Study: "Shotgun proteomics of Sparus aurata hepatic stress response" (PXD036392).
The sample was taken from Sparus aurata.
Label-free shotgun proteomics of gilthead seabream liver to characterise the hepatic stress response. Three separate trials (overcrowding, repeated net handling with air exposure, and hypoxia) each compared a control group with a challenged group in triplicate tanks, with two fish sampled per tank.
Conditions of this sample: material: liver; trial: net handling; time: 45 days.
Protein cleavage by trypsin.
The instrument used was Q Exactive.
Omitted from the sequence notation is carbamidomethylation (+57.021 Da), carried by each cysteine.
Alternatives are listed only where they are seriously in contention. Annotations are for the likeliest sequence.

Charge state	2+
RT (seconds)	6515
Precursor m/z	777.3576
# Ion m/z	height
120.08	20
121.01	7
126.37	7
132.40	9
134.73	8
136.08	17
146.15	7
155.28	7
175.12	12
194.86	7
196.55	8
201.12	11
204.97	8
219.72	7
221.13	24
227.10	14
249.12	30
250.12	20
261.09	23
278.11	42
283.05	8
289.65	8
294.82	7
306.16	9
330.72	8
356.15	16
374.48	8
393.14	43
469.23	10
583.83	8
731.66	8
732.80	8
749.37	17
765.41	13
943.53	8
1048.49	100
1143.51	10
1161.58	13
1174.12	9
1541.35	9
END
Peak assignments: 136.08 imm. Y | 175.12 y1 | 250.12 a2 | 261.09 b2-NH3 | 278.11 b2 | 393.14 b3 | 749.37 y6 | 1048.49 y9 | 1161.58 y10
Suggested sequence: NYDIPSDMTGVWR (probable, 90%)
Elemental formula: C68H100N18O22S | Monoisotopic mass: 1552.6980 Da | Matched intensity: 47% | Organism: Sparus aurata | Precursor neutral mass: 1552.701 Da